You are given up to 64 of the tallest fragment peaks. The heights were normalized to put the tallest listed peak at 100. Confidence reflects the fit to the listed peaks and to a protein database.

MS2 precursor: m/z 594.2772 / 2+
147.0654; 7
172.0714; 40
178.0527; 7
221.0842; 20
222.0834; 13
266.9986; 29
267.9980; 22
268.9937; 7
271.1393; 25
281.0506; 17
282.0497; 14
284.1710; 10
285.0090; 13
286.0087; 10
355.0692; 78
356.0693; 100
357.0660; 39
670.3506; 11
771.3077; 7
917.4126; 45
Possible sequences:
- NGVSC[+57.0215]GSLEHK - 0.45
- NGVSC[+57.0215]GSIEHK - 0.45
Peak annotations for the first candidate:
147.0654; 7 <n/a>
172.0714; 40 <b2>
178.0527; 7 <n/a>
221.0842; 20 <n/a>
222.0834; 13 <n/a>
266.9986; 29 <n/a>
267.9980; 22 <n/a>
268.9937; 7 <n/a>
271.1393; 25 <b3>
281.0506; 17 <n/a>
282.0497; 14 <n/a>
284.1710; 10 <y2>
285.0090; 13 <n/a>
286.0087; 10 <n/a>
355.0692; 78 <n/a>
356.0693; 100 <n/a>
357.0660; 39 <n/a>
670.3506; 11 <y6>
771.3077; 7 <n/a>
917.4126; 45 <y8>

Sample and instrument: Recorded for this sample: material: biological traces on historical clothing; extract: SDS-PAGE single band, trypsin digest. Protease: trypsin. Instrument of acquisition: Orbitrap Astral.